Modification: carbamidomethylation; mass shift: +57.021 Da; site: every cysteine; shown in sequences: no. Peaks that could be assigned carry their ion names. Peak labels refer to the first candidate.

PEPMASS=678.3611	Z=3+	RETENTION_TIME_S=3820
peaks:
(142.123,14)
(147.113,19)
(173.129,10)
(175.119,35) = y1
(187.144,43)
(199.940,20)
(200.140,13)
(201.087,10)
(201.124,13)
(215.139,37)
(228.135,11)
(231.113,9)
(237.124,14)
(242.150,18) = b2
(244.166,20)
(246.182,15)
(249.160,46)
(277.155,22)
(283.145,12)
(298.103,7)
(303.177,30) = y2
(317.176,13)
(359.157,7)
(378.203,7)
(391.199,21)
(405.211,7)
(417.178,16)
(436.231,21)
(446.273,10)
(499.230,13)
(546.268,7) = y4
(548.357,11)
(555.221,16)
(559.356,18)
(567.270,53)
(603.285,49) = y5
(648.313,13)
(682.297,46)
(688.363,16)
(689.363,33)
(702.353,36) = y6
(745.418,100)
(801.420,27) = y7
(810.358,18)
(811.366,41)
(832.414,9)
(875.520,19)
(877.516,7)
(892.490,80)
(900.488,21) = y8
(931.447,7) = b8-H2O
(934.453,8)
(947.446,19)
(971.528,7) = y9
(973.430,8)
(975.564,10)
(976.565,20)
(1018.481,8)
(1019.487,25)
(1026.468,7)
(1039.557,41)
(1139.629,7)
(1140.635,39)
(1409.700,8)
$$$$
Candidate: LQESQYISLAVVVGQDQR - 0.99
Modified residues: none
Molecular formula: C88H145N25O30
Mass error: +1.3 ppm
Explained intensity: 17%
Bonds covered: 9 of 17
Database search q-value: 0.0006
Neutral mass: 2032.061 Da
Stretches of unproven order: L1-Q2, E3-L9, Q15-D16

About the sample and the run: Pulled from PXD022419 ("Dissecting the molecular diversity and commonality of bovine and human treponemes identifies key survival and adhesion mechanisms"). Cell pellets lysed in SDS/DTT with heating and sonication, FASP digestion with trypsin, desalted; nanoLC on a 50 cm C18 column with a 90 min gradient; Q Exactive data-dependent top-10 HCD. Conditions of this sample: organism: Treponema phagedenis; material: cell pellet. Protease for the digest: trypsin. Acquired on Q Exactive.